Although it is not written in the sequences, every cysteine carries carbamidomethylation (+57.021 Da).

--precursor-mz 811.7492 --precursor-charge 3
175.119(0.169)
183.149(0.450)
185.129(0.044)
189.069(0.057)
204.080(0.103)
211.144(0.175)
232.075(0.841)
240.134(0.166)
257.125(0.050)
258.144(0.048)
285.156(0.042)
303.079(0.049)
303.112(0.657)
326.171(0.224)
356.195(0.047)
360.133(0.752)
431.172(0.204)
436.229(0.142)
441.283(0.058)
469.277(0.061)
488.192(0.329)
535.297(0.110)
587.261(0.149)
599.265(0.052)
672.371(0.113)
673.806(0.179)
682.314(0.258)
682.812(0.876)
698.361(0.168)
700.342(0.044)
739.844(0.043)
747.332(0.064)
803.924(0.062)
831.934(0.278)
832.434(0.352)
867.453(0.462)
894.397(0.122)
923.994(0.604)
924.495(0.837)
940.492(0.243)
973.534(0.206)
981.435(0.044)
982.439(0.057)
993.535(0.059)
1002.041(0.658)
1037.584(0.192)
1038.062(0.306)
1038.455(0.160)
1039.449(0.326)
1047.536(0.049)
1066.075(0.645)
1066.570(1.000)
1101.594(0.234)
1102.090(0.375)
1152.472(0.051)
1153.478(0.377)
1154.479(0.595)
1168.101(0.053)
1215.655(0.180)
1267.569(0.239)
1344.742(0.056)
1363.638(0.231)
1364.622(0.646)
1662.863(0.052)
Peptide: (carb)-GMAGAGVLAGFDKFKELYVNFR
Assignment confidence: probable, 90%
Lower-ranked matches: none
PTMs: carbamylation on the N-terminus
Monoisotopic mass: 2432.2311 Da
Error: -2.2 ppm
Share of listed intensity explained: 63%
Bonds covered: 15 of 21
Protein: ADP/ATP translocase (NEMVEDRAFT_v1g239511, A7RN38)
Explained peaks: 175.119 y1 +R; 436.229 y3 +NF; 535.297 y4 +V; 698.361 y5 +Y; 940.492 y7 +EL; 1215.655 y9 +FK; 672.371 y10 2+ +K; 1662.863 y13 +GFD; 831.934 y13 2+; 867.453 y14 2+ +A; 923.994 y15 2+ +L; 973.534 y16 2+ +V; 1002.041 y17 2+ +G; 1066.075 y19 2+ +GA; 1101.594 y20 2+ +A; 232.075 b2 +(carb)-GM; 303.112 b3 +A; 360.133 b4 +G; 431.172 b5 +A; 488.192 b6 +G; 587.261 b7 +V; 700.342 b8 +L; 993.535 y17-NH3 2+; 1047.536 b20-H2O 2+; 204.080 a2; 185.129 internal LA; 240.134 internal KE-H2O; 257.125 internal AGAG; 258.144 internal KE; 285.156 internal GAGV; 832.434 y13 2+ isotope; 924.495 y15 2+ isotope; 1066.570 y19 2+ isotope; 1102.090 y20 2+ isotope

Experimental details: The sample was sourced from Nematostella vectensis. The digest was prepared with trypsin. Data were collected with HCD fragmentation on Q Exactive.